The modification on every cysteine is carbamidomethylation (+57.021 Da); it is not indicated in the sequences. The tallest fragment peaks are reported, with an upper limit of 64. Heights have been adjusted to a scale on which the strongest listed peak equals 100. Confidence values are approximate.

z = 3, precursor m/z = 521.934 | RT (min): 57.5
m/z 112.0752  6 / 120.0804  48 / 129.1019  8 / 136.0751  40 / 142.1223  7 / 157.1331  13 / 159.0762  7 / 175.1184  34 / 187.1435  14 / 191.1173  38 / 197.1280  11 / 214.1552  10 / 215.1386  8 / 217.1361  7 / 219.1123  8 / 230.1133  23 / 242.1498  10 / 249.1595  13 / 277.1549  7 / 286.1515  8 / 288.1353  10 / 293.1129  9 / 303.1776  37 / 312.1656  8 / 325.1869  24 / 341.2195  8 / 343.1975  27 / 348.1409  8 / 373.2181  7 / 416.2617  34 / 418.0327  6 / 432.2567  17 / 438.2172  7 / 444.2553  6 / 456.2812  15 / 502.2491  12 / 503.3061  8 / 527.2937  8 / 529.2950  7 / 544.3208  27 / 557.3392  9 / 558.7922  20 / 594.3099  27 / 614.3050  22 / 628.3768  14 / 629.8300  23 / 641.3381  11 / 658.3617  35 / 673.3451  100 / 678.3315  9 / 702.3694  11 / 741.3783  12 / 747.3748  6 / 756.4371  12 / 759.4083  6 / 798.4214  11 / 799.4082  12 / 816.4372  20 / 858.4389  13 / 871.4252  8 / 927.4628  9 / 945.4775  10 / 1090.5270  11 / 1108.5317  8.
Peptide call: AFSAAIQAGEDTARR
Estimated confidence: confident
Modified residues: none
Protein match: Uncharacterized protein Rv1899c (Rv1899c, P9WK29)
Location: 345-359
Stretches of unproven order: A1-F2, A8-G9, E10-D11, T12-R14
Annotated peaks: 175.1184 = y1 +R, 503.3061 = y4 +TAR, 747.3748 = y6 +ED, 438.2172 = y8^2 +AG, 502.2491 = y9^2 +Q, 558.7922 = y10^2 +I, 594.3099 = y11^2 +A, 629.8300 = y12^2 +A, 673.3451 = y13^2 +S, 219.1123 = b2 +AF, 288.1353 = b3-H2O, 799.4082 = b9-H2O, 191.1173 = a2, 230.1133 = internal-SAA, 120.0804 = immonium F
Another precursor seems to contribute: ITQIYEGTNQIQR/3 at m/z 521.94, with 215.1386 = b2, 303.1776 = y2, 343.1975 = b3, 416.2617 = y3, 456.2812 = b4, 544.3208 = y4, 658.3617 = y5, 759.4083 = y6, 816.4372 = y7, 945.4775 = y8, 1108.5317 = y9

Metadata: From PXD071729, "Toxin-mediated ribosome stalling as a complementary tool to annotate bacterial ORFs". Sample species: Mycobacterium tuberculosis H37Rv. Digestion of the proteins employed trypsin. The peptides were measured on Orbitrap Eclipse.